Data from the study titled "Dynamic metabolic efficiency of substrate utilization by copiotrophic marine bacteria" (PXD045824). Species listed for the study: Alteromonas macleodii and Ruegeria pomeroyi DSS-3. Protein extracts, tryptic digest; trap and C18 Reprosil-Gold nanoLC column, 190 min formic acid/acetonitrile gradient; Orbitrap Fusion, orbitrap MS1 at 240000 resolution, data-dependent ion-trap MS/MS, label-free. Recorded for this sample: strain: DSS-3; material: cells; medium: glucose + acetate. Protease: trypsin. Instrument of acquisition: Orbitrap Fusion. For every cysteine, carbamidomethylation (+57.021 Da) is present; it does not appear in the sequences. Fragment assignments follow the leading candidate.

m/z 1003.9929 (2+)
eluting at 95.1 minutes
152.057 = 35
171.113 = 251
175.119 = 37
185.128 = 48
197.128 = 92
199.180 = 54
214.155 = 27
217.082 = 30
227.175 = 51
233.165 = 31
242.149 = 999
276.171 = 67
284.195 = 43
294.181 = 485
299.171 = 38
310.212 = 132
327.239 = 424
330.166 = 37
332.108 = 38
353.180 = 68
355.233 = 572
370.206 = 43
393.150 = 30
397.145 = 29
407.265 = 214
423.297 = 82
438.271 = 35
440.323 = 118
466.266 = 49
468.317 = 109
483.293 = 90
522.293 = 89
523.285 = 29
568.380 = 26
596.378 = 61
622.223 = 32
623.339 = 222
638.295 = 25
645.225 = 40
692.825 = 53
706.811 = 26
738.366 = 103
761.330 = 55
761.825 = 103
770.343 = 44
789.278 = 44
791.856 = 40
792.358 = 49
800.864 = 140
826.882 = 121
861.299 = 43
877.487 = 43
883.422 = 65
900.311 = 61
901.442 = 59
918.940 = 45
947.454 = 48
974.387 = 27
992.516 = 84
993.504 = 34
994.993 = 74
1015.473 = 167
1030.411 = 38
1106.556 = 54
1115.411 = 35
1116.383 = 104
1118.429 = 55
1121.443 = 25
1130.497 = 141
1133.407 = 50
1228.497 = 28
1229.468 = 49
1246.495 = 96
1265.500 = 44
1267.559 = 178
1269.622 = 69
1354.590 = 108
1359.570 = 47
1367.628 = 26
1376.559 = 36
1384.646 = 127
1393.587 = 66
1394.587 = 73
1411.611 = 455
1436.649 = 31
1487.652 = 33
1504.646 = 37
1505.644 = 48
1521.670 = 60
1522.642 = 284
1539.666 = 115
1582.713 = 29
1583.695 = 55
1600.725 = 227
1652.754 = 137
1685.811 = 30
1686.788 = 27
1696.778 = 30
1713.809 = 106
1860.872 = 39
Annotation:
y2 +FK: 294.181
y3 +L: 407.265
y4 +D: 522.293
y5 +T: 623.339
y6 +D: 738.366
y8 +NY: 1015.473
y9 +D: 1130.497
y10 +H: 1267.559
y11 +S: 1354.590
y12 +G: 1411.611
y13 +Q: 1539.666
y13^2+: 770.343
y14 +L: 1652.754
y14^2+: 826.882
y15^2+ +L: 883.422
y16^2+ +A: 918.940
y17^2+ +G: 947.454
b2 +IG: 171.113
b3 +A: 242.149
b4 +L: 355.233
b5 +L: 468.317
b6 +Q: 596.378
b9 +GSH: 877.487
b10 +D: 992.516
b11 +N: 1106.556
b12 +Y: 1269.622
b13 +D: 1384.646
b13^2+: 692.825
b15 +TD: 1600.725
b15^2+: 800.864
b16 +L: 1713.809
b17 +F: 1860.872
y2-H2O: 276.171
y12-NH3: 1394.587
y13-H2O: 1521.670
y13-NH3: 1522.642
y13-H2O^2+: 761.330
y13-NH3^2+: 761.825
b13-NH3: 1367.628
b15-H2O: 1582.713
b15-NH3: 1583.695
b15-H2O^2+: 791.856
b15-NH3^2+: 792.358
b16-NH3: 1696.778
a3: 214.155
a4: 327.239
a5: 440.323
a6: 568.380
a16: 1685.811
precursor-H2O^2+: 994.993
int(AL): 185.128
int(LL-CO): 199.180
int(DT): 217.082
int(LL): 227.175
int(LQG): 299.171
int(TDL): 330.166
int(DTD): 332.108
int(GSHD): 397.145
Match: IGALLQGSHDNYDTDLFK
Certainty: secure
PTMs: none
Calculated mass: 2005.9745 Da
Mass error: -1.6 ppm
Explained intensity: 79%
Bonds covered: 17 of 17
Organism: Ruegeria pomeroyi
Neutral mass: 2005.971 Da
Order taken from the database: none